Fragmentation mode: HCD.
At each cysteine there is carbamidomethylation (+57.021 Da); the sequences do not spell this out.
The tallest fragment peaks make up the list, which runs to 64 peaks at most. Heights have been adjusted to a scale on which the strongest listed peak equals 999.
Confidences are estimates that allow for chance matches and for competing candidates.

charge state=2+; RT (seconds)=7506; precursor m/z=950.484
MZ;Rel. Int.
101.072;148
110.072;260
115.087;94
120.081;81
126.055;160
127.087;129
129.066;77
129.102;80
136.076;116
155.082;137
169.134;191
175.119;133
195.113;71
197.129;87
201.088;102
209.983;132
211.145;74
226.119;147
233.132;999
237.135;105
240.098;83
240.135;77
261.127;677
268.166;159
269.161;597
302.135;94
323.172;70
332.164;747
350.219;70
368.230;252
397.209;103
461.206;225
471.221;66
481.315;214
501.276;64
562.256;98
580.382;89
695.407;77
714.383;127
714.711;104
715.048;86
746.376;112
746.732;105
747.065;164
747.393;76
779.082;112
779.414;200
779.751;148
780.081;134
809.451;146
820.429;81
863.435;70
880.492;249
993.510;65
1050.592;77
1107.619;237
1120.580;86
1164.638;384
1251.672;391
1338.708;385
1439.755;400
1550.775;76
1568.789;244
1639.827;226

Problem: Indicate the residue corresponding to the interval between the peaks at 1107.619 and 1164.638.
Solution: The step is 57.019; glycine (G) has residue mass 57.021 and matches it.

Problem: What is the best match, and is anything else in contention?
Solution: M[Oxidation]IAETSSGGVAANDVIVHI
Chance of being right: 99%

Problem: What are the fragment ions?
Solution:
- 110.072: imm(H)
- 197.129: b2-CH4SO+
- 201.088: int(AE)
- 233.132: a2+
- 237.135: int(VH)
- 261.127: b2+
- 268.166: b3-CH4SO+
- 269.161: y2+
- 302.135: int(AET)
- 332.164: b3+
- 350.219: y3-H2O+
- 368.230: y3+
- 397.209: b4-CH4SO+
- 461.206: b4+
- 481.315: y4+
- 562.256: b5+
- 580.382: y5+
- 695.407: y6+
- 809.451: y7+
- 880.492: y8+
- 1050.592: y10+
- 1107.619: y11+
- 1164.638: y12+
- 1251.672: y13+
- 1338.708: y14+
- 1439.755: y15+
- 1550.775: y16-H2O+
- 1568.789: y16+
- 1639.827: y17+

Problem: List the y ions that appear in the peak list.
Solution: y2, y3, y4, y5, y6, y7, y8, y10, y11, y12, y13, y14, y15, y16 and y17.